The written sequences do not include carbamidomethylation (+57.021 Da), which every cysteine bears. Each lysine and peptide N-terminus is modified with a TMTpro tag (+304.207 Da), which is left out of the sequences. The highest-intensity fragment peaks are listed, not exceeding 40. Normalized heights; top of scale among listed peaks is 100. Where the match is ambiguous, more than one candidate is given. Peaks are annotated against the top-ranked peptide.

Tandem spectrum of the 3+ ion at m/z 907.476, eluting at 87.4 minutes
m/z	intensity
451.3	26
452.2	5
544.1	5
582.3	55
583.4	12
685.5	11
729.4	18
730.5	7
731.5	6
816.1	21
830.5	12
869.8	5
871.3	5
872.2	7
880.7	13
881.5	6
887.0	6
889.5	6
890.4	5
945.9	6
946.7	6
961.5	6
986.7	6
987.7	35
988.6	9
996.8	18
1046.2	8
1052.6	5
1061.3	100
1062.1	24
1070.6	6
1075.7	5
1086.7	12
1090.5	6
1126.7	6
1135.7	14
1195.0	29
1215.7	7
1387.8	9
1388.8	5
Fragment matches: 451.3 y1, 582.3 y2, 729.4 y3, 830.5 y4, 961.5 y5, 1090.5 y6, 731.5 b4, 1086.7 b7, 1215.7 b8, 1387.8 b10, 816.1 b12++, 880.7 b13++, 945.9 b14++, 996.8 b15++, 1135.7 b17++, 685.5 b10-H2O++, 1061.3 b16-H2O++, 1126.7 b17-H2O++, 987.7 b15-H2O++ or b6, 452.2 y1 iso1, 583.4 y2 iso1, 730.5 y3 iso1, 1388.8 b10 iso1
Sequences that fit:
- LALEQQVETANEEMTFMK [confident]
Calculated monoisotopic mass: 2719.4058 Da; Matched intensity: 74%; Protein: A-kinase anchor protein 9 (AKAP9, Q99996); Protein positions: 2396-2413; Species: Homo sapiens

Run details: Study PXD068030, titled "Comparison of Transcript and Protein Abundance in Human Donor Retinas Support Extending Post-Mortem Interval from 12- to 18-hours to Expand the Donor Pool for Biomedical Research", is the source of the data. Material from Homo sapiens was analysed. The proteins underwent trypsin digestion. Instrument: Orbitrap Eclipse (fragmentation by CID). Low-resolution MS/MS; allow 0.5 m/z on fragment masses.